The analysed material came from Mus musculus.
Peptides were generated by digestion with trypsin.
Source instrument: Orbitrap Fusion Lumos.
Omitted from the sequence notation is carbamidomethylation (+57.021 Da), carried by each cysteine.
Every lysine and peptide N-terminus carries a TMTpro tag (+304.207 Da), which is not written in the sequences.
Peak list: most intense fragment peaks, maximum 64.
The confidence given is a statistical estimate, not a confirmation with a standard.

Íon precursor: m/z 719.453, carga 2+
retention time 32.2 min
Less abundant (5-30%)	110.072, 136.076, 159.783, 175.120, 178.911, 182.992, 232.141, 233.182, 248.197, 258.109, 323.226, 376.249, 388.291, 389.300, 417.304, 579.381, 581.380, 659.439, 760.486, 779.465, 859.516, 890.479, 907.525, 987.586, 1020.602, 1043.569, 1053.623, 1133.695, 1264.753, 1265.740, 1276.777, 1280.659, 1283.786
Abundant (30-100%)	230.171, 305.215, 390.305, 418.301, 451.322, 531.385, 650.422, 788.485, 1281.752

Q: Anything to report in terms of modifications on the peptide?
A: Modifications to report: none.

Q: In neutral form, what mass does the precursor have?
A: The calculation (m/z − 1.00728) × 2 returns 1436.891 Da.

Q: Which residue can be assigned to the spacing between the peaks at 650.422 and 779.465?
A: The spacing of 129.043 matches glutamate (E), whose residue mass is 129.043.

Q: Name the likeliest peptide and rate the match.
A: LIQEAQK [probable]

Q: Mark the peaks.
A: 258.109 is internal QE, 305.215 is cleaved tag, 390.305 is a1+, 418.301 is b1+, 451.322 is y1+, 531.385 is b2+, 579.381 is y2+, 650.422 is y3+, 659.439 is b3+, 779.465 is y4+, 788.485 is b4+, 859.516 is b5+, 890.479 is y5-NH3+, 907.525 is y5+, 987.586 is b6+, 1020.602 is y6+

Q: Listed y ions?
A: y1, y2, y3, y4, y5 and y6.